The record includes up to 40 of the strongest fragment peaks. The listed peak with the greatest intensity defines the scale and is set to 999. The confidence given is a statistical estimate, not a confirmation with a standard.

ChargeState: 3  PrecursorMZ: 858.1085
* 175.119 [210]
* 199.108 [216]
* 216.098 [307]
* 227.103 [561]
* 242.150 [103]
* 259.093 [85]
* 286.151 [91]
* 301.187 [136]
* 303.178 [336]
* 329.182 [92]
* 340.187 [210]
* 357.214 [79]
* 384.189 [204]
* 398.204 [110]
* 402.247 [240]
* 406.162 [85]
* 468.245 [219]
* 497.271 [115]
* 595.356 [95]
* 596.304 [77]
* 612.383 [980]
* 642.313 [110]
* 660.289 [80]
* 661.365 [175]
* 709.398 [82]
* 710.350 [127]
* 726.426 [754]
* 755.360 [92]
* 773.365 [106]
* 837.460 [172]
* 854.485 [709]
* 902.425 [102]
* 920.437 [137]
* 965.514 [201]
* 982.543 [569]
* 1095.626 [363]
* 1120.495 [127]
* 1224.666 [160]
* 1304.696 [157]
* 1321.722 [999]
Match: SGALSVEEFMSLPELQQNPLVQR
Certainty: 0.99
Modifications: none
Monoisotopic mass: 2571.3003 Da
Precursor error: +1.3 ppm
Intensity explained: 95%
Fragment ions:
175.119 y1
199.108 internal PE-CO
216.098 b3
227.103 internal PE
242.150 internal LQ
259.093 internal EE
286.151 y2-NH3
301.187 a4
303.178 y2
329.182 b4
340.187 internal LPE
398.204 b5-H2O
402.247 y3
406.162 internal EEF
468.245 internal PELQ
497.271 b6-H2O
595.356 y5-NH3
596.304 internal PELQQ
612.383 y5
661.365 y11++
709.398 y6-NH3
710.350 internal PELQQN
726.426 y6
755.360 b8-H2O
773.365 b8
837.460 y7-NH3
854.485 y7
902.425 b9-H2O
920.437 b9
965.514 y8-NH3
982.543 y8
1095.626 y9
1120.495 b11-H2O
1224.666 y10
1304.696 y11-NH3
1321.722 y11

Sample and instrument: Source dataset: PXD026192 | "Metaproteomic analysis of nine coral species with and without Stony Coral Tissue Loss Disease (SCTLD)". Experimental condition: organism: Dichocoenia stokesii; material: coral nubbin (tissue with skeleton). Digestion was done with trypsin. The spectra were recorded on Orbitrap Fusion Lumos.